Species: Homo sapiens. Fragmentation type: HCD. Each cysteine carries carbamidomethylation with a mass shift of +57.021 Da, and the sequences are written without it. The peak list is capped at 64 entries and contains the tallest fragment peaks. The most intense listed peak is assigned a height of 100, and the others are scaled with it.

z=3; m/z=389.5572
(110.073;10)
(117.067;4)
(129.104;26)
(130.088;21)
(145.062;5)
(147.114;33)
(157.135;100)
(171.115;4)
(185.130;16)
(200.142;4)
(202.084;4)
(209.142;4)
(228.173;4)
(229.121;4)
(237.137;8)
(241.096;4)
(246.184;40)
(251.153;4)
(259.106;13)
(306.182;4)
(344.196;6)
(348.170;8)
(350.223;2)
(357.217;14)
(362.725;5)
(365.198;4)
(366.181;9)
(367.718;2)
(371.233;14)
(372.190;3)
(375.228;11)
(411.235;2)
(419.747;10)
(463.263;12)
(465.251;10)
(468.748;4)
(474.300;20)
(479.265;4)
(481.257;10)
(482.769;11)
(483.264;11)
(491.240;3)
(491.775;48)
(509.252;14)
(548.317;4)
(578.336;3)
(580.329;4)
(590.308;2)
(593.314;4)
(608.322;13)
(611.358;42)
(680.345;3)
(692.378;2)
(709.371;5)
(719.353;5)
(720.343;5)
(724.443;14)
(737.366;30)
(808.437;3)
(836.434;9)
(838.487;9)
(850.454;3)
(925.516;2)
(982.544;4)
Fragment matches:
110.073,imm H
117.067,internal-GS-CO
129.104,y1-H2O
130.088,y1-NH3
145.062,internal-GS
147.114,y1
157.135,a2
171.115,internal-LG
185.130,b2
202.084,internal-SN
209.142,internal-HV-CO
228.173,y2-H2O
229.121,internal-VE
237.137,internal-HV
241.096,internal-GSN-H2O
246.184,y2
251.153,internal-LH
259.106,internal-GSN
306.182,y5(2+)
348.170,internal-HVE-H2O
350.223,internal-LHV
357.217,y3-H2O
362.725,y6(2+)
365.198,internal-NLH
366.181,internal-HVE
372.190,internal-LGSN
375.228,y3
411.235,y7-NH3(2+)
419.747,y7(2+)
463.263,y8(2+)
465.251,internal-HVEV
474.300,y4
479.265,internal-LHVE
482.769,y9-H2O(2+)
483.264,y9-NH3(2+)
491.775,y9(2+)
548.317,y10(2+)
611.358,y5
724.443,y6
838.487,y7
925.516,y8
982.544,y9
Match: ALGSNLHVEVK
Match confidence: 99%
PTMs: none
Calculated monoisotopic mass: 1165.6455 Da
Precursor error: +3.6 ppm
Backbone bonds with an ion: 10 of 10
Protein match: Butyrophilin subfamily 3 member A2 (BTN3A2, P78410)
Taxon: Homo sapiens
Observed mass: 1165.650 Da
Order not shown by the fragments: none